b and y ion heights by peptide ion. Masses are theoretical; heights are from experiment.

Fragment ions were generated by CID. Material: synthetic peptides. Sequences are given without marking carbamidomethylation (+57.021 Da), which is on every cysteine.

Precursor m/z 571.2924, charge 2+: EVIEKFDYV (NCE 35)
229.118	20	b2
281.150	28	y2
300.174	1	b5 2+
342.202	4	b3
396.177	10	y3
431.221	2	b7 2+
457.237	50	y7 2+
471.245	10	b4
512.753	100	b8 2+
543.245	64	y4
599.340	2	b5
671.340	50	y5
746.408	4	b6
800.383	53	y6
861.435	11	b7
913.467	59	y7
1012.535	1	y8
1024.499	23	b8

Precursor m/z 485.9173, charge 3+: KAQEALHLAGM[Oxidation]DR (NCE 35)
175.119	6	y1
200.139	2	b2
219.094	1	y3 2+
283.124	1	y5 2+
290.146	1	y2
321.184	1	b6 2+
328.198	1	b3
339.666	6	y6 2+
389.714	62	b7 2+
408.195	17	y7 2+
437.181	4	y3
446.256	40	b8 2+
457.241	3	b4
464.737	100	y8 2+
481.775	1	b9 2+
494.203	20	y4
500.256	5	y9 2+
510.285	2	b10 2+
528.278	1	b5
565.240	76	y5
583.803	1	b11 2+
628.806	16	y11 2+
641.316	39	b12 2+
641.362	39	b6
664.325	86	y12 2+
678.324	43	y6
778.421	14	b7
815.383	3	y7
891.505	1	b8
928.467	1	y8
962.542	1	b9
999.504	1	y9
1019.563	1	b10
1128.547	1	y10

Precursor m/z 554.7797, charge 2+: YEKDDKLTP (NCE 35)
217.118	7	y2
287.166	1	y5 2+
293.113	13	b2
326.135	1	b5 2+
330.202	2	y3
390.182	4	b6 2+
408.727	15	y7 2+
421.208	1	b3
446.724	4	b7 2+
458.297	6	y4
473.248	3	y8 2+
497.248	100	b8 2+
536.235	69	b4
573.324	7	y5
651.262	4	b5
688.351	4	y6
779.357	5	b6
816.446	13	y7
892.441	13	b7
945.489	1	y8
993.489	58	b8

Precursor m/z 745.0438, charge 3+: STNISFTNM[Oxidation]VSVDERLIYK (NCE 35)
212.134	1	y3 2+
303.130	3	b3
310.176	1	y2
346.726	1	y5 2+
411.248	1	y6 2+
416.214	7	b4
423.260	1	y3
468.761	1	y7 2+
503.246	2	b5
518.295	1	y8 2+
536.344	1	y4
561.811	1	y9 2+
611.346	1	y10 2+
650.314	1	b6
692.445	2	y5
792.409	11	y13 2+
821.488	2	y6
865.405	1	b8
865.943	23	y14 2+
909.459	100	y15 2+
936.515	3	y7
962.478	1	b17 2+
966.001	15	y16 2+
1012.440	1	b9
1035.583	1	y8
1044.009	1	b18 2+
1073.546	1	y18 2+
1111.509	1	b10
1122.615	1	y9
1198.541	1	b11
1297.609	1	b12
1541.679	1	b14
1817.910	1	y15

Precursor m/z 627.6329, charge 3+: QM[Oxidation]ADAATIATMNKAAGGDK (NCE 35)
224.114	1	y5 2+
262.140	2	y2
276.101	4	b2
347.138	1	b3
376.183	6	y4
380.701	5	y8 2+
446.221	6	y9 2+
447.220	5	y5
462.165	5	b4
496.745	9	y10 2+
518.257	10	y6
532.264	25	y11 2+
533.202	5	b5
588.806	22	y12 2+
604.240	20	b6
639.330	35	y13 2+
646.352	5	y7
674.848	42	y14 2+
682.321	7	b13 2+
705.287	9	b7
710.367	28	y15 2+
753.358	8	b15 2+
760.395	16	y8
767.880	66	y16 2+
781.869	3	b16 2+
803.399	100	y17 2+
810.379	9	b17 2+
867.893	14	b18 2+
876.916	6	y18 2+
889.408	3	b9
990.456	1	b10
992.483	9	y10
1063.520	4	y11
1176.604	1	y12
1348.689	1	y14